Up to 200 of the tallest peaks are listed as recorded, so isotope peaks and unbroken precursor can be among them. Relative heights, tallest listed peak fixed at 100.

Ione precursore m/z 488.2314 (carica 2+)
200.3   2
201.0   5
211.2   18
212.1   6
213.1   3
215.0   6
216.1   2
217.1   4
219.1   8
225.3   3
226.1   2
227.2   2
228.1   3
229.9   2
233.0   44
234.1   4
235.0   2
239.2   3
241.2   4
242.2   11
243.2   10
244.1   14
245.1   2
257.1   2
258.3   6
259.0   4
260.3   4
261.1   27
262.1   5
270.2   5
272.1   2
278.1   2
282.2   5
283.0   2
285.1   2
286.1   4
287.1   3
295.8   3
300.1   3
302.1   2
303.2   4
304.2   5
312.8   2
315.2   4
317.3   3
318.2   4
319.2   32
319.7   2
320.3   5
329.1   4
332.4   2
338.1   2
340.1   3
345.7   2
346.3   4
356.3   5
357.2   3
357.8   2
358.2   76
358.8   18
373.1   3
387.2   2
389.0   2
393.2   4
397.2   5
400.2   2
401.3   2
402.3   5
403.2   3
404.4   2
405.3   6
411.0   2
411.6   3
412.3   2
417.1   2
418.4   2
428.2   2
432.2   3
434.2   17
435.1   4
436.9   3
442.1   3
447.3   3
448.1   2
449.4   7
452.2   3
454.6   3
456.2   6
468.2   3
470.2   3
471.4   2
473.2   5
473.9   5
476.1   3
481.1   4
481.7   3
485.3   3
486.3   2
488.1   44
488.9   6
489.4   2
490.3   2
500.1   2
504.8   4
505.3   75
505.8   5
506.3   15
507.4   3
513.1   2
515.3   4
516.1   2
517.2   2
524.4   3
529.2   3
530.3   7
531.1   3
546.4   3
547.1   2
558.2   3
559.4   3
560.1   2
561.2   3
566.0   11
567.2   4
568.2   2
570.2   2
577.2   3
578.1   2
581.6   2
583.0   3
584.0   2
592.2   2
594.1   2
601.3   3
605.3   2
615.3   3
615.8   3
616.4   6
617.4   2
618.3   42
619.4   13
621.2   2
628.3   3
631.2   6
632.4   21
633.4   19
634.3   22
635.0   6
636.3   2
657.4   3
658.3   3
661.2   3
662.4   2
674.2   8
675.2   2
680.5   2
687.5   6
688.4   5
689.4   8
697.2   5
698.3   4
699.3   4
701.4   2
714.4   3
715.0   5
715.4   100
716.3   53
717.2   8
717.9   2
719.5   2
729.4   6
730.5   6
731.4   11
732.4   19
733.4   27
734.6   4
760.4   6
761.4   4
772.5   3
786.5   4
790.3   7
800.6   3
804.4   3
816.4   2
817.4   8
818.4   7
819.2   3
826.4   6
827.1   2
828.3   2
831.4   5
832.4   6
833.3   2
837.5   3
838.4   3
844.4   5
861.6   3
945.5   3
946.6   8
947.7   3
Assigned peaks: y3 +GSR 319.2, y4 +D 434.2, y5 +A 505.3, y6 +L 618.3, y7 +P 715.4, b2 +ME 261.1, b3 +P 358.2, b7 714.4, a2 233.0, y4 isotope 435.1, y6 isotope 619.4, y7 isotope 716.3
Plausible peptides:
#1 MEPLADGSR (very strong, 99%)
PTMs: none
Elemental formula: C39H66N12O15S
Monoisotopic mass: 974.4491 Da
Precursor mass error: -0.9 ppm
Share of listed intensity explained: 36%
Cleavages seen: 6 of 8
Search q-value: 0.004

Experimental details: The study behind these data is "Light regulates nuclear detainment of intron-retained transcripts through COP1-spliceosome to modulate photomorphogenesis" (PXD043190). This one is from Arabidopsis thaliana. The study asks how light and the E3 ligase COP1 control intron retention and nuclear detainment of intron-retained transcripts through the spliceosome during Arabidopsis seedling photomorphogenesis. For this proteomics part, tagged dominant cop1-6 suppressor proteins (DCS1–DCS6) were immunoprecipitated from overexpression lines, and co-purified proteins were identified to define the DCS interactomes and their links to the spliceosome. Recorded for this sample: genotype: DCS6 overexpression (YFP tag); treatment: immunoprecipitation bait DCS6 (YFP tag). Digestion enzyme: trypsin. Instrument: Orbitrap Fusion (fragmentation by HCD). Expect fragment mass errors of up to 0.5 m/z.